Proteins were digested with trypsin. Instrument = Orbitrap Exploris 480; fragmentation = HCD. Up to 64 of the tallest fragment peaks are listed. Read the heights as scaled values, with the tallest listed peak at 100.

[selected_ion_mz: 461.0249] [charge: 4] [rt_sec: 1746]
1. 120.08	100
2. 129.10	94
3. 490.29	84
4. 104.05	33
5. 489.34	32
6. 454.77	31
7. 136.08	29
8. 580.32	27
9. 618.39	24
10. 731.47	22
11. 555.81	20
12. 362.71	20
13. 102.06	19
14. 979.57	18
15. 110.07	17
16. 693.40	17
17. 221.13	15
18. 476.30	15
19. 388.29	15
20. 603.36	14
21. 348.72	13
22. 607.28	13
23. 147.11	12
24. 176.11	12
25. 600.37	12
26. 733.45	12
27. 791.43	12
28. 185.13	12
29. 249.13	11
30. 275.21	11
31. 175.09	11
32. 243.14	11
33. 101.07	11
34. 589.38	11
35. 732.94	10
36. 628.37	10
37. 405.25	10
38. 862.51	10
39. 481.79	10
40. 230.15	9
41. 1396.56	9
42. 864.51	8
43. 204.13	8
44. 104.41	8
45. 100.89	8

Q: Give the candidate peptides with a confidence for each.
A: FTKPLHLAAMLETLKK - 0.99

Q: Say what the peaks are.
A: 120.08 [imm(F)], 129.10 [y1-18], 490.29 [b9^2+], 104.05 [imm(M)], 489.34 [y4], 454.77 [b8^2+], 618.39 [y5], 731.47 [y6], 555.81 [b10^2+], 362.71 [b6^2+], 102.06 [imm(E)], 979.57 [b9], 110.07 [imm(H)], 221.13 [a2], 476.30 [internal KPLH], 388.29 [y3], 603.36 [internal PLHLAA], 147.11 [y1], 600.37 [y5-18], 185.13 [internal LA], 249.13 [b2], 275.21 [y2], 243.14 [internal LE], 732.94 [y13^2+], 862.51 [y7], 230.15 [internal TK]

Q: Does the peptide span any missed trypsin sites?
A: 1 altogether: after K15.

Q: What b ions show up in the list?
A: b2, b6, b8, b9 and b10.

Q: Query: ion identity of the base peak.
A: It is imm(F) at m/z 120.08: the immonium ion of phenylalanine.